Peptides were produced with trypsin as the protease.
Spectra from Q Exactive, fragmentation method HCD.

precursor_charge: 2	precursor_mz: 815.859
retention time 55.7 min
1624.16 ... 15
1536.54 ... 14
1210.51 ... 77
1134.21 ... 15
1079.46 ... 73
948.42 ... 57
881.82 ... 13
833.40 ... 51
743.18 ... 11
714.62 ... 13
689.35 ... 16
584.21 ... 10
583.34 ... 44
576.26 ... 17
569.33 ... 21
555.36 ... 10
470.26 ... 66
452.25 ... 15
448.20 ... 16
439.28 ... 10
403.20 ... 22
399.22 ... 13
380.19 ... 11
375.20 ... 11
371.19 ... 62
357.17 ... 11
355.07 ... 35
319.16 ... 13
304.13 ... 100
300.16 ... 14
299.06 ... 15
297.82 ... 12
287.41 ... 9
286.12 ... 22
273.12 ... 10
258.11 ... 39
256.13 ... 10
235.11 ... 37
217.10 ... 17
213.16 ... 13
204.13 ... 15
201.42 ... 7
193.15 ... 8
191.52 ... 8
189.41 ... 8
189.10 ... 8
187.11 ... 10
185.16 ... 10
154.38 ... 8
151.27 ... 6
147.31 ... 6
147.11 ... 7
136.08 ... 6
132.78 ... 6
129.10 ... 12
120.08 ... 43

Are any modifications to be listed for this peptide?
None.

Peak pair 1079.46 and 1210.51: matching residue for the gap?
Measured gap 131.05 versus residue mass 131.04: a match to methionine (M).

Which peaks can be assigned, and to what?
| m/z | ion |
|---|---|
| 120.08 | immonium F |
| 129.10 | y1-H2O |
| 147.11 | y1 |
| 187.11 | y2-NH3 |
| 204.13 | y2 |
| 217.10 | b2-H2O |
| 235.11 | b2 |
| 258.11 | QE internal |
| 304.13 | b3-H2O |
| 319.16 | y3 |
| 371.19 | LQE internal |
| 403.20 | b4-H2O |
| 448.20 | y4 |
| 576.26 | y5 |
| 689.35 | y6 |
| 833.40 | y8 |
| 948.42 | y9 |
| 1079.46 | y10 |
| 1210.51 | y11 |

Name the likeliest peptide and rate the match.
FSSVMMDGSLQEDGK
Est. probability: 0.99
Competing matches: none

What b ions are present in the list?
b2.